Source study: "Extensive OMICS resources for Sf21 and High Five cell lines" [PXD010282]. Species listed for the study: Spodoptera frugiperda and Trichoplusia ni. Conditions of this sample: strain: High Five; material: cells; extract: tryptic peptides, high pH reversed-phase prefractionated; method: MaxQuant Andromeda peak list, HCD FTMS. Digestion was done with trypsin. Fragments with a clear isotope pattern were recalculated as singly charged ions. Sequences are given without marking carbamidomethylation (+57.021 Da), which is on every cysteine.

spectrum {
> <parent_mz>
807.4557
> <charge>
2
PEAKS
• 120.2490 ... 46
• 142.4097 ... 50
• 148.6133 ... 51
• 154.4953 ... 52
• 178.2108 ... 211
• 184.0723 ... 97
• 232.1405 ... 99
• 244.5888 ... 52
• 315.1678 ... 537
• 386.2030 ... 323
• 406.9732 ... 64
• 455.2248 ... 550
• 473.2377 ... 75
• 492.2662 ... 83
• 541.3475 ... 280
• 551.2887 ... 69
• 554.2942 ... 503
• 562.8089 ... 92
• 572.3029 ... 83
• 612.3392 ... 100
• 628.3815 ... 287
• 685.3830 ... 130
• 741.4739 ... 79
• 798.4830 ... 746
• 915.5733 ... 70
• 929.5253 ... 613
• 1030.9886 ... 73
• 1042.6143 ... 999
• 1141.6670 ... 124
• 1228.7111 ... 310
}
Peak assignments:
y(10): 1042.6143
y(8): 798.4830
y(9): 929.5253
b(5)-H2O: 455.2248
b(3): 315.1678
b(6)-H2O: 554.2942
b(4): 386.2030
y(12): 1228.7111
y(6): 628.3815
y(5): 541.3475
b(7): 685.3830
y(11): 1141.6670
y(2): 232.1405
b(2)-H2O: 184.0723
b(6): 572.3029
y(7): 741.4739
b(5): 473.2377
Best candidate: (+43.01)-SALASVIMGLSPIVGR
ID confidence: 90%
Precursor neutral mass: 1612.897 Da; Order not shown by the fragments: S1-L3, P12-V14, G15-R16